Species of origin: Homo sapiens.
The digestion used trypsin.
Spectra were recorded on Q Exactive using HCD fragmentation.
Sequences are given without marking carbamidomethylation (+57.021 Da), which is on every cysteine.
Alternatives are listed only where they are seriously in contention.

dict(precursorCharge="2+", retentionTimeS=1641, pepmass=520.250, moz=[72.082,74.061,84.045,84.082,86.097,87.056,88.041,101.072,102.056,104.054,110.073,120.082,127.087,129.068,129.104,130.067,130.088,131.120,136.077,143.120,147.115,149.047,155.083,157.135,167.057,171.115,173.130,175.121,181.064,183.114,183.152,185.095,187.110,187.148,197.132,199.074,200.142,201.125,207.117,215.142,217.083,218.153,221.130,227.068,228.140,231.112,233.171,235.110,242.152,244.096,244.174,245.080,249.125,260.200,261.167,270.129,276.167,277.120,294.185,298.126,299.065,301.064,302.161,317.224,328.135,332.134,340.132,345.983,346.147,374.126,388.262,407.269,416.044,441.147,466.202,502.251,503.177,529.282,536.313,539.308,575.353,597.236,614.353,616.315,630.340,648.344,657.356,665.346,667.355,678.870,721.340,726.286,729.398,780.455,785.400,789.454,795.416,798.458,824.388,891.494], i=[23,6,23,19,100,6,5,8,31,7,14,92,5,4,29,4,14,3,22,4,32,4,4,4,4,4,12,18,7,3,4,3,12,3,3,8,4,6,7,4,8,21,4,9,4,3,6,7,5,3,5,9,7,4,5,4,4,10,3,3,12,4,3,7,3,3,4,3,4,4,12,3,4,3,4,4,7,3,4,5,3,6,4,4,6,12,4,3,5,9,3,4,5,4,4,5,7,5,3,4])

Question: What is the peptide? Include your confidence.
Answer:
* EDFEMAVAK, 99%

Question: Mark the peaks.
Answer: 147.115 [y1]; 218.153 [y2]; 317.224 [y3]; 388.262 [y4]; 648.344 [y6]; 795.416 [y7]; 245.080 [b2]; 129.104 [y1-H2O]; 130.088 [y1-NH3]; 200.142 [y2-H2O]; 201.125 [y2-NH3]; 630.340 [y6-H2O]; 227.068 [b2-H2O]; 102.056 [a1]; 217.083 [a2]; 242.152 [internal AVA]; 332.134 [internal EMA]; 72.082 [imm. V]; 84.045 [imm. E-H2O]; 84.082 [imm. K-NH3]; 88.041 [imm. D]; 104.054 [imm. M]; 120.082 [imm. F]

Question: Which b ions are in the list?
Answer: b2.

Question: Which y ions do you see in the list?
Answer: y1, y2, y3, y4, y6 and y7.

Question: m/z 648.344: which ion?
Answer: The peak at m/z 648.344 is y6: the last 6 residues (EMAVAK), charge 1+.